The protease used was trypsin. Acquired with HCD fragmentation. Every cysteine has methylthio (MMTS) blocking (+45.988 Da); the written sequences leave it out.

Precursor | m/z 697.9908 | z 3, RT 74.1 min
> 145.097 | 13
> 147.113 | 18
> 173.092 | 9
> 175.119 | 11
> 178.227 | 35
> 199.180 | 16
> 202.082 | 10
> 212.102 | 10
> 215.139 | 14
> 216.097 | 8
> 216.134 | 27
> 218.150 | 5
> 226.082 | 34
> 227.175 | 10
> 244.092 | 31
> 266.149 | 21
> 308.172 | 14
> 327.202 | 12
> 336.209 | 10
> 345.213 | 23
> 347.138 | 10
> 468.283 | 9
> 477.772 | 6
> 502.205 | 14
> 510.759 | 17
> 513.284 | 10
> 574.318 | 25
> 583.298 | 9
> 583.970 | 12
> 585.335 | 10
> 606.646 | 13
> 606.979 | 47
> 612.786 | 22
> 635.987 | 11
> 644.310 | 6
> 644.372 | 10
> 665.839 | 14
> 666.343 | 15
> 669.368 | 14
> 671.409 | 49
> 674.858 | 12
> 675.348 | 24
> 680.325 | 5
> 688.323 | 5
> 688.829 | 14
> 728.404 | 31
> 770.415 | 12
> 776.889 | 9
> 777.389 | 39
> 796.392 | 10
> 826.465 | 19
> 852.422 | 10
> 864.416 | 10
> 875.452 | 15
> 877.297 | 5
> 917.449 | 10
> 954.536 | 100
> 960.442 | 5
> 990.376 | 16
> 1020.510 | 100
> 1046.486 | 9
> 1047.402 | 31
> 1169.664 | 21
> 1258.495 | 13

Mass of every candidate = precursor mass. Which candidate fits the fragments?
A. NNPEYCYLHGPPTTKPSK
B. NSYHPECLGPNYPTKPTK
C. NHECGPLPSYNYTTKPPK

Option B.

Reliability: 99%
Ions assigned: 671.409 = y6 | 1047.402 = b9 | 345.213 = y3 | 147.113 = y1 | 990.376 = b8 | 502.205 = b4 | 1258.495 = b11 | 327.202 = y3-H2O | 336.209 = y6²⁺ | 864.416 = y15²⁺ | 202.082 = b2 | 347.138 = b3-H2O | 1046.486 = precursor²⁺ | 877.297 = b7